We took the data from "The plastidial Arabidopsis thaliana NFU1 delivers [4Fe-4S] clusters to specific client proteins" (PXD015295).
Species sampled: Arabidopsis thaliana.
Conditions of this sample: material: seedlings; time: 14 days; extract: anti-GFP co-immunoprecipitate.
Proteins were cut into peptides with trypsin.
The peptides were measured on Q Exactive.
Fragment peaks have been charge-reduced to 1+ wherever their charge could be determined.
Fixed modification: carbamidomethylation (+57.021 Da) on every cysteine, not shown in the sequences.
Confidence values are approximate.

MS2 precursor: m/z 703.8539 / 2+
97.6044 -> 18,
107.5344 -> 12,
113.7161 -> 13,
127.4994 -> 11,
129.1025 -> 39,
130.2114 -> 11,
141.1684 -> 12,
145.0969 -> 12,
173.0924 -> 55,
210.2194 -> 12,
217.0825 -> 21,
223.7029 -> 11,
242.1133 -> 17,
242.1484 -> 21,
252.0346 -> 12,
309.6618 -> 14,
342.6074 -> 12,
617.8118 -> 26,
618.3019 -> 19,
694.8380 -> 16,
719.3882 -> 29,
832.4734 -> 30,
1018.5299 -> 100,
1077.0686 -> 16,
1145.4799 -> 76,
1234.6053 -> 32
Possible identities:
* ATSEGEISEKVEK [0.90]
Mods: none
Bonds covered: 4 of 12
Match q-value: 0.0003
Assignments:
129.1025 y1-H2O
145.0969 a2
173.0924 b2
217.0825 int(SE)
242.1133 b3-H2O
617.8118 y11^2
694.8380 parent-H2O^2
719.3882 y6
832.4734 y7
1018.5299 y9
1234.6053 y11